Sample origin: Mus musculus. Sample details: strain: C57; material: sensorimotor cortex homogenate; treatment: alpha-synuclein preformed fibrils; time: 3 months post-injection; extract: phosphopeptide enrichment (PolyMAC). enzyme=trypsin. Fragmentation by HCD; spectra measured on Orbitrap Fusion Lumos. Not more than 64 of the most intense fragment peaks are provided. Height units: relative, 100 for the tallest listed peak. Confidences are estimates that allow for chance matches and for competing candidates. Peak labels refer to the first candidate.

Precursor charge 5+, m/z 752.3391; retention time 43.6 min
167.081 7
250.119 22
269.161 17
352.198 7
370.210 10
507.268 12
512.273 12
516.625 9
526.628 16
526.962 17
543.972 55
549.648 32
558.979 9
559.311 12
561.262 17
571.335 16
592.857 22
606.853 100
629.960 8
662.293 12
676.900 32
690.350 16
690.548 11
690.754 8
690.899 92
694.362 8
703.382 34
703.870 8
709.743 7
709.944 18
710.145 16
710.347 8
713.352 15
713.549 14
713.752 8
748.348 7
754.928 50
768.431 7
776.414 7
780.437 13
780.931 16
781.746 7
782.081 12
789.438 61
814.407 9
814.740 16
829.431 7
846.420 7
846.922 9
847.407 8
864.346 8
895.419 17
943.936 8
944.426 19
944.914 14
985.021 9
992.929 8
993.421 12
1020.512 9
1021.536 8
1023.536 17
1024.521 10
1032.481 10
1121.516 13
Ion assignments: {"y2": 269.161, "y4": 507.268, "y6^2": 352.198, "y10": 1121.516, "y10^2": 561.262, "b4": 370.210, "b11^2": 571.335, "b12^2": 606.853, "b14^2": 690.899, "b15^2": 754.928, "b26^3": 944.426, "y8-H3PO4": 829.431, "y10-H3PO4": 1023.536, "y10-H3PO4^2": 512.273, "y14-H3PO4^2": 748.348, "y18-H3PO4^2": 992.929, "b16-H3PO4^2": 789.438}
Assignment: AQGIRPRPPPAAPAQS[Phospho]PPQS[Phospho]PAHS[Phospho]PPGS[Phospho]PVHTHI
Conf.: 0.90
Chemical formula: C152H241N49O55P4
Theoretical neutral mass: 3756.6518 Da
Precursor error: +1.9 ppm
Intensity explained: 42%
Protein match: Copine-5 (Cpne5, Q8JZW4)
Location: 560-593
Organism: Mus musculus
Precursor neutral mass: 3756.659 Da
Stretches of unproven order: A1-I4, R5-A11, P13-A14, S16-S24, G27-S28, P29-V30, H31-T32, H33-I34